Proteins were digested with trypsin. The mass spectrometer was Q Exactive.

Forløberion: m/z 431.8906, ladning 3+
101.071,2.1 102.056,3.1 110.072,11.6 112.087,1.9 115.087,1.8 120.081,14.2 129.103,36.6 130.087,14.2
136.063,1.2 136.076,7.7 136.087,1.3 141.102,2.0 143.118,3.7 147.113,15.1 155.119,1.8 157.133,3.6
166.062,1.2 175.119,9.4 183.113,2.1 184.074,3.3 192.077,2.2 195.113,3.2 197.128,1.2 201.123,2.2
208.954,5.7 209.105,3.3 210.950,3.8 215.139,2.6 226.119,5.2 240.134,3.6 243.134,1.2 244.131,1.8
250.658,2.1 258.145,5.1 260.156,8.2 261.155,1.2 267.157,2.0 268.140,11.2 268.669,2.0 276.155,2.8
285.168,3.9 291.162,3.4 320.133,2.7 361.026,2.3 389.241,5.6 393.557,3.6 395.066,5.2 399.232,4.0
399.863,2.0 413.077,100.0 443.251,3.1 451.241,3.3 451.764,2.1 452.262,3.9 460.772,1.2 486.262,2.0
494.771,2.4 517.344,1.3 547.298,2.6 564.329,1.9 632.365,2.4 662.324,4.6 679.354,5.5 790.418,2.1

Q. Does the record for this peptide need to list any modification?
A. Modified: yes (phosphorylation on S4).

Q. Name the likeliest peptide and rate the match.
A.
- QRPS(+79.97)LDKLEK: 99%

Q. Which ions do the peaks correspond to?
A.
147.113,y1
276.155,y2
389.241,y3
517.344,y4
632.365,y5
285.168,b2
129.103,y1-H2O
130.087,y1-NH3
258.145,y2-H2O
250.658,y4-NH3^2
267.157,b2-H2O
268.140,b2-NH3
451.241,b4-H3PO4
564.329,b5-H3PO4
679.354,b6-H3PO4
460.772,b8-H3PO4^2
101.071,a1
399.232,precursor-H3PO4^3
102.056,immonium E
112.087,immonium R-NH3